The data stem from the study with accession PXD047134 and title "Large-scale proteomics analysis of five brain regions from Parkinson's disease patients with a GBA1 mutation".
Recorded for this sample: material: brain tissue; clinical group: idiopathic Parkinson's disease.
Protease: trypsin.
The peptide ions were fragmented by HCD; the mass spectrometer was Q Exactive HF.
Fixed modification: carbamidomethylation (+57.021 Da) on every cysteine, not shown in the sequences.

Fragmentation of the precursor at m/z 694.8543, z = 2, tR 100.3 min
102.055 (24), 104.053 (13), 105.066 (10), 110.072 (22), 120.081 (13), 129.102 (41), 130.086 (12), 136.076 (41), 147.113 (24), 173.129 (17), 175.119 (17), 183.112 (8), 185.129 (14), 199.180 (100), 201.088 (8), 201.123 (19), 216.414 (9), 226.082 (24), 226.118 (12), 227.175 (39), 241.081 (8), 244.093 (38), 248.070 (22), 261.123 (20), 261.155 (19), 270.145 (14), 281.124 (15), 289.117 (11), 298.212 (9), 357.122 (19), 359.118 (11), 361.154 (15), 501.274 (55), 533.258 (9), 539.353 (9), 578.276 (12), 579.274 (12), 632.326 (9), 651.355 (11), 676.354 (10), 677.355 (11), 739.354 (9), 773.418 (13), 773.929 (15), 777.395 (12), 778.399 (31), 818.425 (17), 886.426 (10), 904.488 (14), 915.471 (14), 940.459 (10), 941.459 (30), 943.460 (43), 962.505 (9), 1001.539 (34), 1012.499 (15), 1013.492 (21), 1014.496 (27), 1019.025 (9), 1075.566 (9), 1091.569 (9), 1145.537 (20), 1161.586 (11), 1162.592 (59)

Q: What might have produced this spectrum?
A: SCLLHQFIENK - high

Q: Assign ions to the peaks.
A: y1+ at 147.113; y2+ at 261.155; y7+ at 915.471; b2+ at 248.070; b3+ at 361.154; b6+ at 739.354; b7+ at 886.426; y1-H2O+ at 129.102; y1-NH3+ at 130.086; imm(E) at 102.055; imm(H) at 110.072; imm(F) at 120.081

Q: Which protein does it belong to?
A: Ras-related protein Rab-4B (RAB4B, P61018), residues 22 to 32.